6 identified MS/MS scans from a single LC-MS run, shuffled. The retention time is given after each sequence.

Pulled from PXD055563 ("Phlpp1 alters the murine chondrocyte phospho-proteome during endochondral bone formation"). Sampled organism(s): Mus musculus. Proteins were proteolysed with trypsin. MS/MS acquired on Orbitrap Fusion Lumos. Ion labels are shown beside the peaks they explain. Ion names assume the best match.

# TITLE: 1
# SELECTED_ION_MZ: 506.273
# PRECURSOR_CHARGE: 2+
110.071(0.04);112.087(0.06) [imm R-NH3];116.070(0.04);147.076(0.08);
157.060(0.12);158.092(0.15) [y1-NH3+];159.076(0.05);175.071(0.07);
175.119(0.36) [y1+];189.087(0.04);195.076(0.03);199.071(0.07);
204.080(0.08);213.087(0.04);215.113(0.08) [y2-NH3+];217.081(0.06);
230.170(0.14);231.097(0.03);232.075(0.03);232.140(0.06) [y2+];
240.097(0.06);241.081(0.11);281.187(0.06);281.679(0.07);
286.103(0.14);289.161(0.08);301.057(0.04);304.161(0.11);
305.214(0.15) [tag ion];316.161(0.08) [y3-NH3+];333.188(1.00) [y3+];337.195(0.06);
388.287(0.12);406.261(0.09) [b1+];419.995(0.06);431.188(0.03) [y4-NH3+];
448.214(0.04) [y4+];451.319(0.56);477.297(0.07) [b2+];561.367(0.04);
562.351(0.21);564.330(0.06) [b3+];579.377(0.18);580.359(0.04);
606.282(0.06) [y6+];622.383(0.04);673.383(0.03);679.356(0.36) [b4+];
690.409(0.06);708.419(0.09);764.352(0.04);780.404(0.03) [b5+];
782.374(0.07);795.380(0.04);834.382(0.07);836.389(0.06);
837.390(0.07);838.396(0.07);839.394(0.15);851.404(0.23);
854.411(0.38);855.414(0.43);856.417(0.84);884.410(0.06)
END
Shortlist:
  (tmtpro)-TASDTGR - 99%
Eluted at 16.2 min

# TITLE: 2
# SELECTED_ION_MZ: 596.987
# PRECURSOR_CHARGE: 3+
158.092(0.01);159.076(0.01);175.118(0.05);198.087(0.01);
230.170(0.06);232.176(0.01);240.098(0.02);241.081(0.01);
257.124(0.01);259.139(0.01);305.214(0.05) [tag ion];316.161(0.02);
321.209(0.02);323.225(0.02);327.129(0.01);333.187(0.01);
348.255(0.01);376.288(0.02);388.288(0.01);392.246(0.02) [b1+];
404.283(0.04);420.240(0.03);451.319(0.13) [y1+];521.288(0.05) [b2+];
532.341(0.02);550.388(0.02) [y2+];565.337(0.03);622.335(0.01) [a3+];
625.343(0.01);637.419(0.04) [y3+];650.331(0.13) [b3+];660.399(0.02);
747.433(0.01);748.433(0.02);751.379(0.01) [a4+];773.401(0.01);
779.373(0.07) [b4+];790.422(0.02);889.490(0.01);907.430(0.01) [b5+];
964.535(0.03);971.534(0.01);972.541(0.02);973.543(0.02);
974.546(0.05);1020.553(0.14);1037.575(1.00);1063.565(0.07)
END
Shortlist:
  (tmtpro)-SEEEQSSASVK(tmtpro) - 99%
Eluted at 42.0 min

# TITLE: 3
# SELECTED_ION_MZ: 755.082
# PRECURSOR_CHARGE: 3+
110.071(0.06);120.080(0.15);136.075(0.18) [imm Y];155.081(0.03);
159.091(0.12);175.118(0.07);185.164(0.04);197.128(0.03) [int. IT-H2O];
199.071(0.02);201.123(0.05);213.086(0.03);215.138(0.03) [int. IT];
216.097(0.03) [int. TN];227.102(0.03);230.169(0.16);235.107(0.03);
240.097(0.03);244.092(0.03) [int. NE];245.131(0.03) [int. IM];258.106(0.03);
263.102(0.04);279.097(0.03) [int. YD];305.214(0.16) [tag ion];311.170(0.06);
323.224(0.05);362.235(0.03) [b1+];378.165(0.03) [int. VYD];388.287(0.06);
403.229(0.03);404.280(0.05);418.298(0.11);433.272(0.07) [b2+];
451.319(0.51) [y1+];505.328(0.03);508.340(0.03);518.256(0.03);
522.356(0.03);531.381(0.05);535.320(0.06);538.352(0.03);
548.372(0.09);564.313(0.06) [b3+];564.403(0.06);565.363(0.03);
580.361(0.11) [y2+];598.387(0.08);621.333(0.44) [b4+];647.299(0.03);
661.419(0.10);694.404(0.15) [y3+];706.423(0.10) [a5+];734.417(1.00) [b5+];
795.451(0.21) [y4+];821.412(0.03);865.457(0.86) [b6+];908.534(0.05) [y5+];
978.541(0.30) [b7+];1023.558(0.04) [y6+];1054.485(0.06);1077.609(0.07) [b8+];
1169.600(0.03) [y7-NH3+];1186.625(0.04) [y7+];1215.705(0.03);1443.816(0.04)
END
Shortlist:
  (tmtpro)-GAMGIMLVYDITNEK(tmtpro) - 99%
Eluted at 122.0 min

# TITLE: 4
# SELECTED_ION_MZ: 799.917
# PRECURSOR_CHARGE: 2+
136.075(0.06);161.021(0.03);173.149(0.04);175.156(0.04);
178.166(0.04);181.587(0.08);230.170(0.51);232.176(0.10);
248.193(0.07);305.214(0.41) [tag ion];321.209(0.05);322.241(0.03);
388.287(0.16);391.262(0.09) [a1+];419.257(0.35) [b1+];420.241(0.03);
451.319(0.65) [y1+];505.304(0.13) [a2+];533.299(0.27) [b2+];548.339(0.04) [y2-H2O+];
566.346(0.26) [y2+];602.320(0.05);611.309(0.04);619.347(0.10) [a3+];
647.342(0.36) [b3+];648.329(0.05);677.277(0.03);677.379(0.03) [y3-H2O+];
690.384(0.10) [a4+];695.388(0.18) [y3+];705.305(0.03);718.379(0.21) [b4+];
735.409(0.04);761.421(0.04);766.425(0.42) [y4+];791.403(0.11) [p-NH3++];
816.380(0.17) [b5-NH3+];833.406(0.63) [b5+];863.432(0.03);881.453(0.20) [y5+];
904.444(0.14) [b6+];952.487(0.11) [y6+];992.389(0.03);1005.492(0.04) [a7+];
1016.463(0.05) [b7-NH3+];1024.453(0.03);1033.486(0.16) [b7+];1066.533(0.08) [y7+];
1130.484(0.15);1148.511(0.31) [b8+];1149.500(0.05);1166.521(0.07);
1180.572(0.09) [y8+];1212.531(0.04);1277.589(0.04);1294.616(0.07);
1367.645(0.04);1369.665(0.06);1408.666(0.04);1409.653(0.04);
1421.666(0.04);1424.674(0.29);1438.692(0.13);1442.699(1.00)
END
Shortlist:
  (tmtpro)-NNNADAEDK(tmtpro) - 99%
Eluted at 31.8 min

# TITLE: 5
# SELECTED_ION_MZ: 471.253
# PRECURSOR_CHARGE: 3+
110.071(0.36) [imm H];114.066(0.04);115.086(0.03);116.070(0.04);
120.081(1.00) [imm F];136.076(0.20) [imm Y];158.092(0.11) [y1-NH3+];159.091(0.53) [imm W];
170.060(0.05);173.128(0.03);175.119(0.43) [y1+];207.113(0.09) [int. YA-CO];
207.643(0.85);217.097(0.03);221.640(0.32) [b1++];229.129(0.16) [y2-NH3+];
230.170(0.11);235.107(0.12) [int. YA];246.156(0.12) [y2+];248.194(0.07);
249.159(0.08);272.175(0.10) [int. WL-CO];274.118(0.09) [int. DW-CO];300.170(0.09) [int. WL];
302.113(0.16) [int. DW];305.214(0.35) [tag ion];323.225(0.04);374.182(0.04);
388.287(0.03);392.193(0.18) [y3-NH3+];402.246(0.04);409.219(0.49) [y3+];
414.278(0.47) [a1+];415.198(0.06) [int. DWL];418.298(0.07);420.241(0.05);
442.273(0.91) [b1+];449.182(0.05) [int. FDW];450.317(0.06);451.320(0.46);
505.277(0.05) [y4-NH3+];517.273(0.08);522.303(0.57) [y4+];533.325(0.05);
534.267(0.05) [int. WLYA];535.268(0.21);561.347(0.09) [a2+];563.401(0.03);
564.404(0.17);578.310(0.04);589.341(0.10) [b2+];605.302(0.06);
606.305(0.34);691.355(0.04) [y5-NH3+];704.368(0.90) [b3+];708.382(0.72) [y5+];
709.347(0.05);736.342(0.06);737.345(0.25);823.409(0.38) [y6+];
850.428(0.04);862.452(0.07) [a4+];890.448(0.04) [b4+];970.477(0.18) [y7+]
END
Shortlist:
  (tmtpro)-HFDWLYAR - 99%
Eluted at 81.8 min

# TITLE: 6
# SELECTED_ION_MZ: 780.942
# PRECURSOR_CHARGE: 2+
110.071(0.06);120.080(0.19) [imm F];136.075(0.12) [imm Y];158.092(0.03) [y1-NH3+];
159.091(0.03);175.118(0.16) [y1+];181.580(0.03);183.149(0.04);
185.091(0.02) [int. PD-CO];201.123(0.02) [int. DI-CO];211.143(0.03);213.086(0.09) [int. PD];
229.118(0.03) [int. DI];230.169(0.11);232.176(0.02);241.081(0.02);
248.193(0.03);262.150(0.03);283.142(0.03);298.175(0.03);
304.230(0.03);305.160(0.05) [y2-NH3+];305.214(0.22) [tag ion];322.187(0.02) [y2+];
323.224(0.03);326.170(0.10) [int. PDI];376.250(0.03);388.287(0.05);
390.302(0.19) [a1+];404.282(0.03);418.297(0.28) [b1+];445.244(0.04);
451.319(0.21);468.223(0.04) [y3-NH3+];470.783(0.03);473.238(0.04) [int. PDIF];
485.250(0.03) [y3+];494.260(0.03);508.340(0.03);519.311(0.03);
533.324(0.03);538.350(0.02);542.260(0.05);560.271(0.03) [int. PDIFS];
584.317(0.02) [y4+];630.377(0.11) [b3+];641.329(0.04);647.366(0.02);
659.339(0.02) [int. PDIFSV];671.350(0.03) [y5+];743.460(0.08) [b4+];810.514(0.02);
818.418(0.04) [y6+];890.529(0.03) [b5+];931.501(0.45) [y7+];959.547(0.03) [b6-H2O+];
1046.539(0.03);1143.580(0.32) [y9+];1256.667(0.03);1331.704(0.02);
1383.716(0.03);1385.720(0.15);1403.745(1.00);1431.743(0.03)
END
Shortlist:
  (tmtpro)-LPDIFSVYFR - 99%
Eluted at 125.4 min